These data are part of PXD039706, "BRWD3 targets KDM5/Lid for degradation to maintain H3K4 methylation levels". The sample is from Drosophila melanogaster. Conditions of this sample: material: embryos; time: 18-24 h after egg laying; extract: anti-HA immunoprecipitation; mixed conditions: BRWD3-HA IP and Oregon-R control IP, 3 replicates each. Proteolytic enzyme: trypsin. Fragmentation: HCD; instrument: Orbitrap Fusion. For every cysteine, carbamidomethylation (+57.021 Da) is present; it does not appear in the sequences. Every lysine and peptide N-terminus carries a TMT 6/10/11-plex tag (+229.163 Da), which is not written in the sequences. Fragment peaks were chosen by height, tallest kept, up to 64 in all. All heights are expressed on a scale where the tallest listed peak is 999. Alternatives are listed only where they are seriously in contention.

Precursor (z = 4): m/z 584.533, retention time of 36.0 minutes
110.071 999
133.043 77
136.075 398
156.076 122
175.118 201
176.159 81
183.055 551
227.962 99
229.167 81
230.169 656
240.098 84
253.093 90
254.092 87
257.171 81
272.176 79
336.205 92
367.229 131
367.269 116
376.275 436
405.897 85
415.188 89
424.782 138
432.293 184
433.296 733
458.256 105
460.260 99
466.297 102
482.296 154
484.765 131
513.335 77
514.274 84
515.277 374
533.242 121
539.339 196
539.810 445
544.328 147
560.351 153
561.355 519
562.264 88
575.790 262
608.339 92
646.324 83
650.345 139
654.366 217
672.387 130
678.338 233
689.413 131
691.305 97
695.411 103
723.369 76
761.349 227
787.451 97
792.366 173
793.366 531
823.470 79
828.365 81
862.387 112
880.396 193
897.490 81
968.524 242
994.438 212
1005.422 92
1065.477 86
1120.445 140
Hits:
  TEEGDEDDHDDDKK | 0.99
Mods: only the fixed ones
Backbone bonds with an ion: 11 of 13
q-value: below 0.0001
Protein: Ciz1 zinc finger protein, isoform A (Ciz1, Q9VT61)
Species: Drosophila melanogaster
Precursor neutral mass: 2334.103 Da
Annotated peaks: 376.28 (y1), 367.27 (y2++), 424.78 (y3++), 482.30 (y4++), 539.81 (y5++), 608.34 (y6++), 405.90 (y6+++), 723.37 (y8++), 460.26 (b2), 646.32 (b4), 761.35 (b5), 1005.42 (b7), 1120.45 (b8), 994.44 (y13-NH3++), 110.07 (H immonium), 230.17 (tag ion)